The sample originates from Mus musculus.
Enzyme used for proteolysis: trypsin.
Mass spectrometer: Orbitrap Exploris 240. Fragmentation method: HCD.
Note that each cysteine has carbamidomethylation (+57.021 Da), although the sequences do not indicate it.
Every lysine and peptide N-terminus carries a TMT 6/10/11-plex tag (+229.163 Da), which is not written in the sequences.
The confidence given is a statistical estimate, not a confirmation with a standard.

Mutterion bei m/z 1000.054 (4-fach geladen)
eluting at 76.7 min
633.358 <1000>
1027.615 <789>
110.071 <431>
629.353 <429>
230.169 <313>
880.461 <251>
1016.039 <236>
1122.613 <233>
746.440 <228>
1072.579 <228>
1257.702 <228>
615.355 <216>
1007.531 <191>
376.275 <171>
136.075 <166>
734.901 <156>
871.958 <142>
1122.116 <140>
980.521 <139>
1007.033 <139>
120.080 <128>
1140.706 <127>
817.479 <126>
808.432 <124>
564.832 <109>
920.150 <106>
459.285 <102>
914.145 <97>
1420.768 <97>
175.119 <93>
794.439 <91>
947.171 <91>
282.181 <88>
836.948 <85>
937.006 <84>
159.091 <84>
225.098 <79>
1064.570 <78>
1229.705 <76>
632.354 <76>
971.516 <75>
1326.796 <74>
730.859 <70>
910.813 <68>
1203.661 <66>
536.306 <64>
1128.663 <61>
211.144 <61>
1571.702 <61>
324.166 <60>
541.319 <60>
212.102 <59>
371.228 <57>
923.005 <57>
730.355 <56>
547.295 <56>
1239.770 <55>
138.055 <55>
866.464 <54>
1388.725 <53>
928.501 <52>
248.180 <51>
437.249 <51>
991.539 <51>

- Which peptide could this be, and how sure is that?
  {"LKGCPNEPNFGSLSALVYQHSVIPLALPCK": "almost certain, 99%"}

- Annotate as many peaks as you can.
  110.071 H immonium, 120.080 F immonium, 136.075 Y immonium, 211.144 internal-IP, 212.102 internal-PN, 225.098 internal-HS, 230.169 intact tag, 282.181 internal-PLA, 324.166 internal-HSV, 371.228 internal-SALV, 376.275 y1, 437.249 internal-HSVI, 459.285 b4^2, 536.306 y2, 564.832 b6^2, 629.353 b7^2, 633.358 y3, 734.901 b9^2, 746.440 y4, 808.432 b10^2, 817.479 y5, 836.948 b11^2, 880.461 b12^2, 920.150 b21^3, 937.006 b13^2, 971.516 b14-18^2, 980.521 b14^2, 1007.033 b15-18^2, 1007.531 b15-17^2, 1016.039 b15^2, 1027.615 y7, 1072.579 b16^2, 1122.116 b17^2, 1122.613 b17^2+i, 1128.663 b6, 1140.706 y8, 1229.705 a7, 1239.770 y9, 1257.702 b7, 1326.796 y10

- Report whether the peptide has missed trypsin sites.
  No cut occurred after K2, so the count is 1.